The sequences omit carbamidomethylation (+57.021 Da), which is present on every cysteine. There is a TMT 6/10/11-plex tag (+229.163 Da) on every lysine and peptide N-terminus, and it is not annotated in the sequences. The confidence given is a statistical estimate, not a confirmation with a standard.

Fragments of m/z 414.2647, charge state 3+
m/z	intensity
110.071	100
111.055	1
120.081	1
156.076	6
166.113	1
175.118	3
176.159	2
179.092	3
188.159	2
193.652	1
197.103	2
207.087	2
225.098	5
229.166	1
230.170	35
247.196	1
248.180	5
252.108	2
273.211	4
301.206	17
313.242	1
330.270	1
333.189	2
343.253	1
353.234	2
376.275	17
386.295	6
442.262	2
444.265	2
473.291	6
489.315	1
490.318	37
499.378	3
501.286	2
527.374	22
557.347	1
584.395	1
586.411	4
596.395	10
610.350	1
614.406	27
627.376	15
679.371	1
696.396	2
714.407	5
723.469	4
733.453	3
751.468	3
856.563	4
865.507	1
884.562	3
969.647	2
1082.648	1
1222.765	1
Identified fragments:
- Imm-H, 110.071
- int SH-CO, 197.103
- int SH-H2O, 207.087
- int SH, 225.098
- whole tag, 230.170
- int HN, 252.108
- a1, 273.211
- b1, 301.206
- y1, 376.275
- a2, 386.295
- y2-NH3, 473.291
- y2, 490.318
- a3, 499.378
- b3, 527.374
- a4, 586.411
- b4-H2O, 596.395
- y3-NH3, 610.350
- b4, 614.406
- y3, 627.376
- y4-H2O, 696.396
- y4, 714.407
- a5, 723.469
- b5-H2O, 733.453
- b5, 751.468
- b6, 865.507
Best hit: AILSHNK
Certainty: 99%
Competing matches: none in contention
Modifications: only the fixed ones
Theoretical neutral mass: 1239.7705 Da
Mass error: +1.4 ppm
Matched intensity: 86%
Observed mass: 1239.772 Da
Order not fixed by the main ion series: none

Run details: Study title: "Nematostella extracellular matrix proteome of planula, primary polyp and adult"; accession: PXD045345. Source species: Nematostella vectensis. Sample details: material: decellularized mesoglea (extracellular matrix). Proteins were digested with trypsin. Source instrument: Q Exactive.